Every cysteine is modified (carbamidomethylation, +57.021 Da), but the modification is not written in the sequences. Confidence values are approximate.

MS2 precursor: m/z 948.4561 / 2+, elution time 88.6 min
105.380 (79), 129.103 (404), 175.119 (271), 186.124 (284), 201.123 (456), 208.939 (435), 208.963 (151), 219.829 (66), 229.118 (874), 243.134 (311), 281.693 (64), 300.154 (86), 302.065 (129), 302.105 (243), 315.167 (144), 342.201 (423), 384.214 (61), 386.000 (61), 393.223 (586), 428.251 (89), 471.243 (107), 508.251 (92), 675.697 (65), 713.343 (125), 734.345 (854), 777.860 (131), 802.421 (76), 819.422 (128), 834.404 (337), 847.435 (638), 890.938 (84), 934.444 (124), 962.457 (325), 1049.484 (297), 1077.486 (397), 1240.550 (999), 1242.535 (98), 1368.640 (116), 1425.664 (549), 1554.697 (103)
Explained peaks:
175.119: y1 +R
393.223: y3 +AF
508.251: y4 +D
734.345: y6 +PE
847.435: y7 +L
962.457: y8 +D
1077.486: y9 +D
1240.550: y10 +Y
1368.640: y11 +K
1425.664: y12 +G
713.343: y12^2
1554.697: y13 +E
777.860: y13^2
834.404: y14^2 +L
890.938: y15^2 +I
229.118: b2 +DI
342.201: b3 +L
471.243: b4 +E
819.422: b7 +GKY
934.444: b8 +D
1049.484: b9 +D
201.123: a2
186.124: int GK
243.134: int LE
300.154: int LEG
315.167: int EGK
428.251: int LEGK
Candidates:
1. DILEGKYDDLPEDAFR, 99%
PTMs: none | Share of listed intensity explained: 82% | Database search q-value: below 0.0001 | Observed mass: 1894.898 Da | Residues the ladder does not order: P11-E12, A14-F15

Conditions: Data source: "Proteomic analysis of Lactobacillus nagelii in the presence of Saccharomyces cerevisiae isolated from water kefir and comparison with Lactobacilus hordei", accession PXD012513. Sample conditions: organism: Liquorilactobacillus hordei; strain: TMW 1.1822; material: whole culture cells; treatment: none (single culture); time: 10 hour; medium: water kefir medium. The digesting enzyme was trypsin. MS2 spectra: HCD, acquired on Q Exactive HF.